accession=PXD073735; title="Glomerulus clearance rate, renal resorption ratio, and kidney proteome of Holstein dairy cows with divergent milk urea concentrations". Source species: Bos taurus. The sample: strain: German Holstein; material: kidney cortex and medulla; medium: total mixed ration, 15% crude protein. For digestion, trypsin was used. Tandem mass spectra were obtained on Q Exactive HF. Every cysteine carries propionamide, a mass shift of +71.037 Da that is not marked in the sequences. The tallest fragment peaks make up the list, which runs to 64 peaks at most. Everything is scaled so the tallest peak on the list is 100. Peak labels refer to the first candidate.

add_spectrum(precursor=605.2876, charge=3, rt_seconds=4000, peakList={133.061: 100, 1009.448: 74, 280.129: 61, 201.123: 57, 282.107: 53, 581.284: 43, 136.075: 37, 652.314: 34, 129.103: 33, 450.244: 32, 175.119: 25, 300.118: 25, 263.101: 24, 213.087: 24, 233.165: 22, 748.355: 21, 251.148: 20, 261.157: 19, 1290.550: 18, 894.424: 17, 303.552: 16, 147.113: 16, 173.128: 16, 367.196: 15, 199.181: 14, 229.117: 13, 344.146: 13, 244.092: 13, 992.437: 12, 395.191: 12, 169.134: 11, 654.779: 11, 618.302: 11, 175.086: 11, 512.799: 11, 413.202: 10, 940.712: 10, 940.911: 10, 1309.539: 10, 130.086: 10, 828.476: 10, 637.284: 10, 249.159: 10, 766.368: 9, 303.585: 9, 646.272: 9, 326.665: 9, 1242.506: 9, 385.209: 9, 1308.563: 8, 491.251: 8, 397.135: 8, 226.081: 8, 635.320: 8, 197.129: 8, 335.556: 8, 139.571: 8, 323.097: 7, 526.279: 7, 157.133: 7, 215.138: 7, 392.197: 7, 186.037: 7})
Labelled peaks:
y1: 133.061
int. SI-CO: 173.128
int. SI: 201.123
int. DP: 213.087
int. LF-CO: 233.165
int. QD: 244.092
b2: 251.148
int. LF: 261.157
y2-NH3: 263.101
y2: 280.129
int. PDS-H2O: 282.107
int. PDS: 300.118
b6^2: 326.665
int. PDSI: 413.202
b4: 450.244
b5: 581.284
b12-NH3^2: 646.272
b6: 652.314
b12^2: 654.779
b7-H2O: 748.355
b7: 766.368
b8: 894.424
b9: 1009.448
b12-H2O: 1290.550
b12: 1308.563
Peptide call: HIAQMANQDPDSILFN
Confidence: 99%
Molecular formula: C78H120N22O26S
Calculated monoisotopic mass: 1812.8465 Da
Precursor mass error: -3.0 ppm
Cleavages seen: 10 of 15
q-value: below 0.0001
Protein: Chloride channel protein (CLCN5, A0AAA9S256)
Protein's organism: Bos taurus
Neutral mass: 1812.841 Da